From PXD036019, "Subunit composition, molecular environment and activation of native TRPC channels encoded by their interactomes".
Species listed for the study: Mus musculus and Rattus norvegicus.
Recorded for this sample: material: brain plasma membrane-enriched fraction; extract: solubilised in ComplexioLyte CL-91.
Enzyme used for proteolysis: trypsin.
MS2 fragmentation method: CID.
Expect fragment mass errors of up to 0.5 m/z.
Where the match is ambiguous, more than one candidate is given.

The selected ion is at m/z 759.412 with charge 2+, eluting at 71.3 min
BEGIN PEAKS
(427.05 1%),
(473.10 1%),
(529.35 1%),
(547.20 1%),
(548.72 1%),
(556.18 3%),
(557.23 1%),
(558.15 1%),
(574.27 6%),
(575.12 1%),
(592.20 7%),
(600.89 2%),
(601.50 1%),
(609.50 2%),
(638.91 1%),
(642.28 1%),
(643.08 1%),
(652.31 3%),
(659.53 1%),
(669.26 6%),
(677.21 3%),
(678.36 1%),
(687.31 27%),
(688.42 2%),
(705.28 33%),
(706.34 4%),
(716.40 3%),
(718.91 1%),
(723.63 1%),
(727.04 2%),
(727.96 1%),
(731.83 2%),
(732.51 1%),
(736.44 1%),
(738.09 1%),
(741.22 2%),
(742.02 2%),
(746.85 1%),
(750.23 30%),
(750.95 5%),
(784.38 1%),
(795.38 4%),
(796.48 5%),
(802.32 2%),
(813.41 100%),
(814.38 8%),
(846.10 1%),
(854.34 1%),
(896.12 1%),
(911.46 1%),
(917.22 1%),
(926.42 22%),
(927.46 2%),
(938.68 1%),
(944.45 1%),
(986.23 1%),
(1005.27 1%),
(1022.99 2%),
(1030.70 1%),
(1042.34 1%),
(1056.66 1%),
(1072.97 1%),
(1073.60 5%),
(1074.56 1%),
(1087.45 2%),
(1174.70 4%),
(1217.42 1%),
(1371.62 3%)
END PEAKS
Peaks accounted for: 574.27 -> b_5-H2O, 575.12 -> b_5-H2O isotope, 592.20 -> b_5, 652.31 -> y_12²⁺, 677.21 -> a_6, 687.31 -> b_6-H2O, 688.42 -> b_6-H2O isotope, 705.28 -> b_6, 706.34 -> b_6 isotope, 716.40 -> y_7, 750.23 -> parent-H2O²⁺, 795.38 -> y_8-H2O, 796.48 -> y_8-NH3, 813.41 -> y_8, 814.38 -> y_8 isotope, 926.42 -> y_9, 927.46 -> y_9 isotope, 1073.60 -> y_10, 1074.56 -> y_10 isotope, 1174.70 -> y_11, 1371.62 -> b_13
Putative peptide: TLETFLPN[Deamidated]GINGIK, 0.90; TLETFLPNGIN[Deamidated]GIK, 0.05
Calculated mass: 1516.8137 Da
Matched intensity: 79%
Bonds covered: 7 of 13
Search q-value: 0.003
Protein match: STEAP2 metalloreductase (Steap2, D4A6H3)
Organism: Rattus norvegicus
Order not shown by the fragments: T1-L2, N8-I13